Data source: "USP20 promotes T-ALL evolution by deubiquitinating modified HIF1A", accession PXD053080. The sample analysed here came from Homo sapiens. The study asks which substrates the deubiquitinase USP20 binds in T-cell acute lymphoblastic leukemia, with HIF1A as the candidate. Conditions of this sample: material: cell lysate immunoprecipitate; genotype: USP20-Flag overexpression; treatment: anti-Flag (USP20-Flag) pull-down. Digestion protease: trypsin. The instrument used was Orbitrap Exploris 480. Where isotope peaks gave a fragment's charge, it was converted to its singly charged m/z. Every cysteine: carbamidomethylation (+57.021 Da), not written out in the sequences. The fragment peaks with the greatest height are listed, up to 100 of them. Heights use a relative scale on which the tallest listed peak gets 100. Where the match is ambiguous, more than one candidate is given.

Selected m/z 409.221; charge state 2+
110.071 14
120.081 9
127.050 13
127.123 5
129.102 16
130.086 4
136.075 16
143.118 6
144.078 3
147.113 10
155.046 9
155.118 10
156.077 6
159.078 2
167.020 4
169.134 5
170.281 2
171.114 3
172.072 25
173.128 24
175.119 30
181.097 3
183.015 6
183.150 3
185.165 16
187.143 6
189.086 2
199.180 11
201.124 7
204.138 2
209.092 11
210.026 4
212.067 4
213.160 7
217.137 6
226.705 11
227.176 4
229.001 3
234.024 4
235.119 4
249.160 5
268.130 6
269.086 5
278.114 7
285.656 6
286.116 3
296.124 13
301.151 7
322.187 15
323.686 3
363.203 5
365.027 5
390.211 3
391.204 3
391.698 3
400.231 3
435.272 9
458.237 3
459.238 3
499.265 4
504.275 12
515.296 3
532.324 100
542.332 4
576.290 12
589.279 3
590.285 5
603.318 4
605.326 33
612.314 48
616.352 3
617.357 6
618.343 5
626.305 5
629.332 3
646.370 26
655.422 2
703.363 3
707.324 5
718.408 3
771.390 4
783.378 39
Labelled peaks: 120.08 [Imm-F]; 144.08 [a2]; 155.05 [b2-NH3]; 172.07 [b2]; 175.12 [y1]; 269.09 [b3-NH3]; 286.12 [b3]; 322.19 [y2]; 323.69 [y5++]; 435.27 [y3]; 515.30 [y4-NH3]; 532.32 [y4]; 646.37 [y5]
Putative peptide: GNNPIFR [98%]
Formula: C36H56N12O10
Calculated mass: 816.4242 Da
Matched intensity: 31%
Backbone bonds with an ion: 5 of 6